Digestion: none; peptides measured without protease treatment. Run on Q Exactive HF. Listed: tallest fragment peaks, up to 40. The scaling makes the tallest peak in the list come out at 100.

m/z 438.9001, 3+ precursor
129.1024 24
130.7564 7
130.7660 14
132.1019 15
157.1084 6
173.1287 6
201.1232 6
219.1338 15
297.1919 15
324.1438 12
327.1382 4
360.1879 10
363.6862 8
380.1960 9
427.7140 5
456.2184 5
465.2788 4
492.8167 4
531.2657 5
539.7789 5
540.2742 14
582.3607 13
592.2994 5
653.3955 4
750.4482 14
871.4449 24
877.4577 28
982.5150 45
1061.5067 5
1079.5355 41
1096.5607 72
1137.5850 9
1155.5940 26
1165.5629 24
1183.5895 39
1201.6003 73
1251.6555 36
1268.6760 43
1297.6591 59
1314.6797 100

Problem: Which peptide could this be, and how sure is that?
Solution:
* RPSDRNQKNSL [99%]

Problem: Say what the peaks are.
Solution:
y1	132.1019
y2	219.1338
y9++	531.2657
b4	456.2184
b6++	363.6862
b7++	427.7140
b8	982.5150
b9	1096.5607
b10	1183.5895
b10++	592.2994
y2-H2O	201.1232
b9-NH3	1079.5355
b9-H2O++	539.7789
b9-NH3++	540.2742
a10	1155.5940
precursor	1314.6797

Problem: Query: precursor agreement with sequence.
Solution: Compared with the calculated m/z (438.9006), the error amounts to -1.2 ppm.

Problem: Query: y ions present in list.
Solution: y1, y2 and y9.